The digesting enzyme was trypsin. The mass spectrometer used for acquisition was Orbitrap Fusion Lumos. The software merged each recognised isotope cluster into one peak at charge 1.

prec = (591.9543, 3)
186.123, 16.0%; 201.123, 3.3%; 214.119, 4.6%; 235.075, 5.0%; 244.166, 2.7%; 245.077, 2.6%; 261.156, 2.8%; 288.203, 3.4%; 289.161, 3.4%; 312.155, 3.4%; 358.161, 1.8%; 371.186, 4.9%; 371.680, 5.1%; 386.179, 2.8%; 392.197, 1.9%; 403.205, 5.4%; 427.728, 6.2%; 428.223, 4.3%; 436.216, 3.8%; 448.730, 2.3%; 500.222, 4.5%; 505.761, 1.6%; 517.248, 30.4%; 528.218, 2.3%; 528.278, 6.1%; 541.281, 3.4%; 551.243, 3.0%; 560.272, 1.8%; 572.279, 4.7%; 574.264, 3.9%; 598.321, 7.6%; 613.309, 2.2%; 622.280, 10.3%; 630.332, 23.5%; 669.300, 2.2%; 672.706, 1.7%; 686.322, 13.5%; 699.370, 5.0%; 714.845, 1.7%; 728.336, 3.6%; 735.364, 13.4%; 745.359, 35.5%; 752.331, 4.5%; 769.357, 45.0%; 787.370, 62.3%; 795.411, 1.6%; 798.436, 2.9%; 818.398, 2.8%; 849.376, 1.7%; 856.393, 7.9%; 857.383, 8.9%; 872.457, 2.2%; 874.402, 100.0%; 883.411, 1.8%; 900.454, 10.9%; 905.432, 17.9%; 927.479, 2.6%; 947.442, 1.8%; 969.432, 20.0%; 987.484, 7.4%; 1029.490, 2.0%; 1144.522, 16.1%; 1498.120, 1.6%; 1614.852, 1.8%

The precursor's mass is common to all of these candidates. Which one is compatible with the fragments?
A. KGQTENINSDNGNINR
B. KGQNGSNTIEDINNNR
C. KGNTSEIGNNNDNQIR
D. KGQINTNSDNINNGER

Select B (KGQNGSNTIEDINNNR). The matched b and y ions number 2 for A, 15 for B, 2 for C and 1 for D.

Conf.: confident
Ions assigned: y7 874.402 | b8 787.370 | b8-H2O 769.357 | y6 745.359 | y4 517.248 | y5 630.332 | b11 1144.522 | b2 186.123 | b7 686.322 | b9 900.454 | y7-NH3 857.383 | y7-H2O 856.393 | y8 987.484 | y3 403.205 | b6 572.279 | y4-NH3 500.222 | b4 428.223 | y6-NH3 728.336 | y2 289.161 | y3-NH3 386.179 | ED internal 245.077 | y5-NH3 613.309 | b7-NH3 669.300 | a9 872.457 | b10 1029.490 | IED internal 358.161